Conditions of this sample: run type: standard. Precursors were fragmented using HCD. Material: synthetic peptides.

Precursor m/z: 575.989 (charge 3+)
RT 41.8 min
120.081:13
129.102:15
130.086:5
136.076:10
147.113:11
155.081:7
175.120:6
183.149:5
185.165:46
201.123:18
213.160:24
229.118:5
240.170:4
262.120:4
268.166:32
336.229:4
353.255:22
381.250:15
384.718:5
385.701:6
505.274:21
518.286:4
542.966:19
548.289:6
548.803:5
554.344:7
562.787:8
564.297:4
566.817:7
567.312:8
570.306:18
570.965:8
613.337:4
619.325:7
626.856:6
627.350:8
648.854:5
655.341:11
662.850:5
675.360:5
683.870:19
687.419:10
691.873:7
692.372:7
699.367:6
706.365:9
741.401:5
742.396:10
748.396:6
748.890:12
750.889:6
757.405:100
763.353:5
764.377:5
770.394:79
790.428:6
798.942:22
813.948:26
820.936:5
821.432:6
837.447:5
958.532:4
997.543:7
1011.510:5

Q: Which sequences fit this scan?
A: VLFNLKNELHELEK
Estimated probability: 99%

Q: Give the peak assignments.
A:
y12^2 757.405
a2 185.165
y13^2 813.948
b2 213.160
y12^3 505.274
y11^2 683.870
y13^3 542.966
y9^2 570.306
y1-H2O 129.102
immonium F 120.081
y12-NH3^2 748.890
y5 655.341
y1 147.113
y12-H2O^2 748.396
b13^2 790.428
y1-NH3 130.086
y6^2 384.718
y8 1011.510
y11-NH3^2 675.360
int. FN 262.120
b8 958.532
y4 518.286